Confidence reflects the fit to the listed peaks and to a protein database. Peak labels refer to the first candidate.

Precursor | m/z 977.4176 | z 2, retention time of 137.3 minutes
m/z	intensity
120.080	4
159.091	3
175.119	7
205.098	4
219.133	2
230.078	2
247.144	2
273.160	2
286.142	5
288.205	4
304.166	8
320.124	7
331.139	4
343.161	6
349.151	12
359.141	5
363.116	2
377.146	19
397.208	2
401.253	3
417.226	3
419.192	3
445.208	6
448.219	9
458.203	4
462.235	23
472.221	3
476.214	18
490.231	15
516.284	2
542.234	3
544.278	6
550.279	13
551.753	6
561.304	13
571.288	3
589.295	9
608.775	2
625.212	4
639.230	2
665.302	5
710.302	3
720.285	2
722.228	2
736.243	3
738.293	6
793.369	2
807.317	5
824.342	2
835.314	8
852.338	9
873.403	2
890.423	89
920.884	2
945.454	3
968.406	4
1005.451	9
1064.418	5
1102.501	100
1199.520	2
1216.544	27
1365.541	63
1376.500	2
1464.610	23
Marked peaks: 175.119 y1; 288.205 y2; 550.279 y4; 793.369 y6; 890.423 y7; 1005.451 y8; 1102.501 y9; 551.753 y9++; 1216.544 y10; 608.775 y10++; 1365.541 y11; 1464.610 y12; 920.884 y16++; 286.142 b3; 343.161 b4; 490.231 b5; 589.295 b6; 738.293 b7; 852.338 b8; 1064.418 b10; 873.403 y7-NH3; 1199.520 y10-NH3; 472.221 b5-H2O; 571.288 b6-H2O; 720.285 b7-H2O; 835.314 b8-NH3; 462.235 a5; 561.304 a6; 710.302 a7; 824.342 a8; 968.406 precursor-H2O++; 205.098 int(GF); 230.078 int(GDG); 247.144 int(FV); 304.166 int(GFV); 320.124 int(DGF); 363.116 int(VC(+45.99)N); 377.146 int(GDGF); 419.192 int(DGFV); 120.080 imm F
Rank 1: IGDGFVC(+45.99)NPDPQDC(+45.99)IIR
Chance of being right: 99%
Formula: C81H128N22O26S4
Calculated mass: 1952.8253 Da
Precursor error: -2.4 ppm
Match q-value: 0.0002
Precursor neutral mass: 1952.821 Da

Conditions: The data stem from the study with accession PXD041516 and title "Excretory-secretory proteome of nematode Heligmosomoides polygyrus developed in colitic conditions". Species sampled: Heligmosomoides polygyrus bakeri. The study compares the excretory-secretory proteins of Heligmosomoides polygyrus bakeri fourth-stage larvae, males and females, that developed in mice with dextran sulphate sodium-induced colitis or in untreated control mice. Larvae were collected six days after infection, cultured by sex, and their secreted proteins identified by LC-MS/MS. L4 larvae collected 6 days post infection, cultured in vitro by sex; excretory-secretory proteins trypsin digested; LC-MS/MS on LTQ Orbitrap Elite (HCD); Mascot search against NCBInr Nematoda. Sample conditions: material: excretory-secretory products; time: L4 stage (6 days post infection). Enzymatic digestion was performed using trypsin. The mass spectrometer used for acquisition was LTQ Orbitrap Elite.